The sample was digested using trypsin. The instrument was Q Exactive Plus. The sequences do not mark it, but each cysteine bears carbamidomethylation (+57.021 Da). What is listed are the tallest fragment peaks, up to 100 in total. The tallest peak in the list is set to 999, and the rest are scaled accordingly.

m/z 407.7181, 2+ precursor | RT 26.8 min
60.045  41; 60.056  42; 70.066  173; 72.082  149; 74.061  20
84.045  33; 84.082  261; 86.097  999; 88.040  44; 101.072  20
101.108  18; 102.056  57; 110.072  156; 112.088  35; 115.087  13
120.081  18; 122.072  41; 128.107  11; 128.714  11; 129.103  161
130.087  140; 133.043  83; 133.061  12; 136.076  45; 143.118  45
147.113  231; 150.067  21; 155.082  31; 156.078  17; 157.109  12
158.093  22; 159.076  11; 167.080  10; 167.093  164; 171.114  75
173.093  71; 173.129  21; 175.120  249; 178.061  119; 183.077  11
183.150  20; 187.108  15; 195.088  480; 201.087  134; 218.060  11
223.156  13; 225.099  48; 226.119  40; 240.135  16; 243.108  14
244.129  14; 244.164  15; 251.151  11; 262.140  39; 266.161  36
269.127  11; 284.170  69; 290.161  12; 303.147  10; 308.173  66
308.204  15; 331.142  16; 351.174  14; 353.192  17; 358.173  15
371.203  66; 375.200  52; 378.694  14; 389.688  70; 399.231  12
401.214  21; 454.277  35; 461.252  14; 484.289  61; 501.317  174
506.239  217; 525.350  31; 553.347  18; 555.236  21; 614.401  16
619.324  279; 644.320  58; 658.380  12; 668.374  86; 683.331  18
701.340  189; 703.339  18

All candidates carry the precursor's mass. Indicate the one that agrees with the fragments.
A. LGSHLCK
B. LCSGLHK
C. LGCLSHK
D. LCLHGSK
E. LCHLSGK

Answer C: LGCLSHK. Matches (b and y ions) = 5 for A, 5 for B, 9 for C, 3 for D and 3 for E.

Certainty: probable, 90%
Fragment matches:
60.045: imm S
84.082: imm K-NH3
86.097: imm L/I
101.108: imm K
110.072: imm H
129.103: y(1)-H2O
130.087: y(1)-NH3
133.043: imm C(cam)
143.118: a(2)
147.113: y(1)
171.114: b(2)
266.161: y(2)-H2O
284.170: y(2)
303.147: a(3)
331.142: b(3)
351.174: y(6)²⁺
353.192: y(3)-H2O
371.203: y(3)
484.289: y(4)
644.320: y(5)
683.331: y(6)-H2O
701.340: y(6)
Likely interfering peptide: RPLSVDK [z=2] - y(2) 262.140, b(4) 454.277, b(5) 553.347, y(6) 658.380, b(6) 668.374